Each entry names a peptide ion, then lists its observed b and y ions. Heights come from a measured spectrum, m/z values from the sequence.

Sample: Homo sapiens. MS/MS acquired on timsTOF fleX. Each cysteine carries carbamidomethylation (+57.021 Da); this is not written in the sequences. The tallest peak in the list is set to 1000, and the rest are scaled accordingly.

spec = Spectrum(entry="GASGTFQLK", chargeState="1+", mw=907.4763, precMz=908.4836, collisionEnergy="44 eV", Mz=[388.255, 535.324, 636.372, 649.294, 693.393, 762.378, 780.425], rel_int=[756, 1000, 779, 593, 721, 442, 105], ion=["y3", "y4", "y5", "b7", "y6", "b8", "y7"])

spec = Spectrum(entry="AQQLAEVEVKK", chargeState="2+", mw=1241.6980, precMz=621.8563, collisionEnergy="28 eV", Mz=[200.103, 328.162, 374.276, 441.246, 503.319, 512.283, 602.387, 731.430, 740.394, 802.467, 869.436, 915.551, 968.505, 1043.609], rel_int=[246, 459, 365, 254, 180, 213, 279, 234, 74, 1000, 172, 426, 221, 562], ion=["b2", "b3", "y3", "b4", "y4", "b5", "y5", "y6", "b7", "y7", "b8", "y8", "b9", "y9"])

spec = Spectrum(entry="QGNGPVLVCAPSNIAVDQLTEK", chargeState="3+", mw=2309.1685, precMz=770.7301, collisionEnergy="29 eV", Mz=[454.204, 490.287, 508.785, 553.273, 657.849, 666.357, 693.367, 733.373, 765.425, 822.917, 832.441, 903.478, 996.493, 1006.030, 1294.621, 1314.690], rel_int=[659, 440, 857, 1000, 824, 594, 923, 418, 516, 824, 758, 626, 275, 143, 703, 99], ion=["b5", "y4", "y9^2+", "b6", "y12^2+", "b7", "y13^2+", "y6", "b8", "y15^2+", "y7", "y8", "b10", "y19^2+", "b13", "y12"])

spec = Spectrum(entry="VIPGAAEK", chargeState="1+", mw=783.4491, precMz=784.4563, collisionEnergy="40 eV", Mz=[347.193, 418.230, 509.308, 572.304, 638.351, 685.388], rel_int=[236, 289, 341, 1000, 111, 115], ion=["y3", "y4", "b6", "y6", "b7", "y7"])

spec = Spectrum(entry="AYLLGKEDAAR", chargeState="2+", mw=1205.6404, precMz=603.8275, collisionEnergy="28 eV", Mz=[348.192, 432.220, 561.263, 689.358, 746.379, 859.463, 972.547], rel_int=[1000, 188, 531, 688, 969, 422, 734], ion=["b3", "y4", "y5", "y6", "y7", "y8", "y9"])

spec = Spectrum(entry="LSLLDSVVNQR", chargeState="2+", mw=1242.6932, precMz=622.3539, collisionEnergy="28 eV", Mz=[417.220, 427.292, 516.289, 542.318, 702.389, 728.419, 817.416, 827.487, 930.500, 1043.584], rel_int=[336, 564, 471, 729, 628, 229, 414, 64, 1000, 236], ion=["y3", "b4", "y4", "b5", "y6", "b7", "y7", "b8", "y8", "y9"])

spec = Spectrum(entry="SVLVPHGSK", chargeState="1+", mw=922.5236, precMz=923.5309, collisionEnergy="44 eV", Mz=[300.192, 428.225, 496.313, 525.278, 624.346, 633.372, 690.393, 777.425], rel_int=[400, 442, 255, 1000, 285, 297, 418, 352], ion=["b3", "y4", "b5", "y5", "y6", "b6", "b7", "b8"])

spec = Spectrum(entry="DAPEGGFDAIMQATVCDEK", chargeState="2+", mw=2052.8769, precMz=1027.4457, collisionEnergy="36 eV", Mz=[551.213, 751.329, 789.305, 860.342, 973.426, 1081.465, 1503.678], rel_int=[456, 175, 421, 386, 719, 474, 1000], ion=["y4", "y6", "b8", "b9", "b10", "y9", "b15"])

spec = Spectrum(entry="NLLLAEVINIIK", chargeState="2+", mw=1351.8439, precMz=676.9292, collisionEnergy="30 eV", Mz=[341.218, 454.302, 487.324, 525.340, 600.408, 654.382, 699.476, 753.451, 828.519, 866.535, 899.556, 1012.640, 1125.724], rel_int=[714, 676, 848, 457, 638, 1000, 248, 267, 343, 324, 657, 495, 657], ion=["b3", "b4", "y4", "b5", "y5", "b6", "y6", "b7", "y7", "b8", "y8", "y9", "y10"])

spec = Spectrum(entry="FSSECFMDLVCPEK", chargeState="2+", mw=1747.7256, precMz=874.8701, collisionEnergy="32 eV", Mz=[373.208, 451.182, 533.239, 611.213, 632.307, 745.391, 758.281, 860.418, 991.459, 1117.433, 1138.527, 1216.501, 1298.558, 1602.627], rel_int=[974, 1000, 574, 461, 469, 78, 96, 835, 400, 313, 609, 296, 183, 200], ion=["y3", "b4", "y4", "b5", "y5", "y6", "b6", "y7", "y8", "b9", "y9", "b10", "y10", "b13"])

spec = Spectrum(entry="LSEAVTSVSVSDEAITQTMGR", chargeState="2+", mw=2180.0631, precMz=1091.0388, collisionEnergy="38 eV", Mz=[401.203, 464.229, 592.287, 601.319, 688.351, 693.335, 787.420, 874.452, 1006.499, 1208.558, 1394.658, 1488.743, 1493.726], rel_int=[731, 923, 910, 1000, 731, 667, 949, 282, 385, 667, 461, 808, 795], ion=["b4", "y4", "y5", "b6", "b7", "y6", "b8", "b9", "y9", "y11", "y13", "b15", "y14"])